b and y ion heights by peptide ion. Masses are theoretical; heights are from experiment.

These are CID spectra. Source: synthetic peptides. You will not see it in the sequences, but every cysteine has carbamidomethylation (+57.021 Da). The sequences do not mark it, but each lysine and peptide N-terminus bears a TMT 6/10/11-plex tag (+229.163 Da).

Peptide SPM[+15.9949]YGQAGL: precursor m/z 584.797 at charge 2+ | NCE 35
Peak: 189.123 / 4 "y2"
Peak: 260.160 / 29 "y3"
Peak: 317.202 / 8 "b1"
Peak: 388.219 / 4 "y4"
Peak: 445.241 / 17 "y5"
Peak: 561.290 / 38 "b3"
Peak: 608.304 / 21 "y6"
Peak: 724.354 / 25 "b4"
Peak: 781.375 / 12 "b5"
Peak: 852.392 / 12 "y8"
Peak: 909.434 / 100 "b6"
Peak: 980.471 / 21 "b7"
Peak: 1037.492 / 17 "b8"

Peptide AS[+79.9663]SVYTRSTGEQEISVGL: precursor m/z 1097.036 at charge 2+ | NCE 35
Peak: 468.206 / 7 "b2"
Peak: 488.308 / 2 "y5"
Peak: 555.238 / 2 "b3"
Peak: 617.350 / 1 "y6"
Peak: 631.803 / 2 "b9++"
Peak: 654.306 / 7 "b4"
Peak: 660.313 / 1 "b10++"
Peak: 724.835 / 8 "b11++"
Peak: 745.409 / 8 "y7"
Peak: 788.864 / 16 "b12++"
Peak: 817.369 / 19 "b5"
Peak: 819.920 / 1 "y15++"
Peak: 853.385 / 59 "b13++"
Peak: 874.452 / 2 "y8"
Peak: 909.927 / 100 "b14++"
Peak: 918.417 / 4 "b6"
Peak: 931.473 / 36 "y9"
Peak: 946.935 / 4 "y17++"
Peak: 1002.977 / 76 "b16++"
Peak: 1031.488 / 45 "b17++"
Peak: 1032.521 / 56 "y10"
Peak: 1074.518 / 26 "b7"
Peak: 1119.553 / 2 "y11"
Peak: 1161.550 / 2 "b8"
Peak: 1262.598 / 9 "b9"
Peak: 1275.654 / 11 "y12"
Peak: 1319.619 / 3 "b10"
Peak: 1376.702 / 36 "y13"
Peak: 1448.662 / 11 "b11"
Peak: 1539.765 / 21 "y14"
Peak: 1576.721 / 5 "b12"
Peak: 1638.833 / 6 "y15"
Peak: 1705.763 / 2 "b13"
Peak: 1725.865 / 19 "y16"
Peak: 1892.864 / 1 "y17"

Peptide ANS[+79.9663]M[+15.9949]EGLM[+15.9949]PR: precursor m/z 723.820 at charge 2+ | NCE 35
Peak: 272.172 / 54 "y2"
Peak: 301.207 / 14 "b1"
Peak: 359.681 / 3 "y6++"
Peak: 415.250 / 24 "b2"
Peak: 419.207 / 29 "y3"
Peak: 433.199 / 4 "y7++"
Peak: 516.698 / 6 "y8++"
Peak: 532.291 / 17 "y4"
Peak: 573.720 / 11 "y9++"
Peak: 582.249 / 7 "b3"
Peak: 589.313 / 100 "y5"
Peak: 718.355 / 3 "y6"
Peak: 858.327 / 66 "b5"
Peak: 865.391 / 89 "y7"
Peak: 915.348 / 16 "b6"
Peak: 1028.432 / 42 "b7"
Peak: 1032.389 / 14 "y8"
Peak: 1146.432 / 7 "y9"
Peak: 1175.468 / 59 "b8"
Peak: 1272.520 / 8 "b9"

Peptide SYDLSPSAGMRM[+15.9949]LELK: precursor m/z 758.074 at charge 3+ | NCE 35
Peak: 376.276 / 20 "y1"
Peak: 489.360 / 40 "y2"
Peak: 595.292 / 100 "b3"
Peak: 708.377 / 40 "b4"
Peak: 731.486 / 40 "y4"
Peak: 739.407 / 20 "y11++"
Peak: 795.409 / 20 "b5"
Peak: 839.465 / 60 "y13++"
Peak: 892.461 / 40 "b6"

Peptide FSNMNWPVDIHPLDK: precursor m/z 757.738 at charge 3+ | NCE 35
Peak: 351.223 / 4 "y4++"
Peak: 376.276 / 12 "y1"
Peak: 377.239 / 3 "b1"
Peak: 419.753 / 6 "y5++"
Peak: 476.295 / 7 "y6++"
Peak: 491.303 / 6 "y2"
Peak: 533.808 / 4 "y7++"
Peak: 578.314 / 1 "b3"
Peak: 604.387 / 7 "y3"
Peak: 631.869 / 9 "y9++"
Peak: 701.440 / 100 "y4"
Peak: 709.354 / 4 "b4"
Peak: 724.909 / 2 "y10++"
Peak: 785.887 / 26 "b11++"
Peak: 823.397 / 11 "b5"
Peak: 834.414 / 2 "b12++"
Peak: 838.498 / 10 "y5"
Peak: 890.956 / 2 "b13++"
Peak: 947.988 / 3 "y14++"
Peak: 951.582 / 2 "y6"
Peak: 1009.476 / 27 "b6"
Peak: 1066.609 / 2 "y7"
Peak: 1205.598 / 3 "b8"
Peak: 1262.731 / 2 "y9"
Peak: 1320.624 / 16 "b9"
Peak: 1433.708 / 11 "b10"

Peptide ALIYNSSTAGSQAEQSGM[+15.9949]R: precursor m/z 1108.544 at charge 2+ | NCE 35
Peak: 414.291 / 67 "b2"
Peak: 527.375 / 100 "b3"
Peak: 690.439 / 67 "b4"
Peak: 804.482 / 67 "b5"
Peak: 891.514 / 67 "b6"
Peak: 978.546 / 33 "b7"
Peak: 1066.458 / 67 "y10"
Peak: 1079.593 / 33 "b8"
Peak: 1137.495 / 33 "y11"
Peak: 1150.631 / 67 "b9"
Peak: 1325.575 / 33 "y13"
Peak: 1412.607 / 33 "y14"
Peak: 1526.650 / 33 "y15"
Peak: 1622.822 / 67 "b14"
Peak: 1689.713 / 67 "y16"

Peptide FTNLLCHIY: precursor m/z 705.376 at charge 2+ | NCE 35
Peak: 295.165 / 1 "y2"
Peak: 377.239 / 1 "b1"
Peak: 432.224 / 4 "y3"
Peak: 558.297 / 100 "b7++"
Peak: 592.329 / 11 "b3"
Peak: 614.839 / 48 "b8++"
Peak: 818.497 / 20 "b5"
Peak: 978.528 / 36 "b6"
Peak: 1115.587 / 5 "b7"

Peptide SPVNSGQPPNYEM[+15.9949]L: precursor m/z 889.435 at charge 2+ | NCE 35
Peak: 317.202 / 2 "b1"
Peak: 408.180 / 1 "y3"
Peak: 414.255 / 4 "b2"
Peak: 513.323 / 4 "b3"
Peak: 571.243 / 1 "y4"
Peak: 627.366 / 4 "b4"
Peak: 685.286 / 2 "y5"
Peak: 714.398 / 5 "b5"
Peak: 771.420 / 8 "b6"
Peak: 782.339 / 6 "y6"
Peak: 879.392 / 70 "y7"
Peak: 899.478 / 100 "b7"
Peak: 996.531 / 2 "b8"
Peak: 1007.450 / 3 "y8"
Peak: 1064.472 / 3 "y9"
Peak: 1151.504 / 2 "y10"
Peak: 1207.627 / 2 "b10"
Peak: 1265.547 / 4 "y11"
Peak: 1370.690 / 4 "b11"
Peak: 1461.668 / 2 "y13"
Peak: 1499.733 / 2 "b12"